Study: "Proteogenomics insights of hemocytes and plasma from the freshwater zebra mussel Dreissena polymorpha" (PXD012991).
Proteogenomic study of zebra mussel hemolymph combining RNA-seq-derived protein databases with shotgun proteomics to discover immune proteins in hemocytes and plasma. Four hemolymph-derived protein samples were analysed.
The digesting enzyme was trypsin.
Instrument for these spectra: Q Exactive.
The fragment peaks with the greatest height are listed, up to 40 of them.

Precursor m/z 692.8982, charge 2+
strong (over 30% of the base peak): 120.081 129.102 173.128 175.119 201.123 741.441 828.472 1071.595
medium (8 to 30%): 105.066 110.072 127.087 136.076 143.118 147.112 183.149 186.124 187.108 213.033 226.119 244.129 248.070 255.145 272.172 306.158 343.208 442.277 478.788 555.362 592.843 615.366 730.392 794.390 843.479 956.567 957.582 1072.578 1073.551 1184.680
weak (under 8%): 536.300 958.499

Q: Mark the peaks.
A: y1+ (175.119) | y2+ (272.172) | y3+ (343.208) | y4+ (442.277) | y5+ (555.362) | y6+ (741.441) | y7+ (828.472) | y8+ (956.567) | y8++ (478.788) | y9+ (1071.595) | y9++ (536.300) | y10+ (1184.680) | y10++ (592.843) | b2+ (201.123) | y2-NH3+ (255.145) | a2+ (173.128) | int. DK (244.129)

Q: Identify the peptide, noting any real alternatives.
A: SILDKSWIVAPR
Chance of being right: 99%

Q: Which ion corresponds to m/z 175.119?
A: Peak at m/z 175.119, assigned y1+: the last residue (R), charge 1+.

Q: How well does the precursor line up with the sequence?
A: Theoretical m/z 692.9010; mass error -4.0 ppm.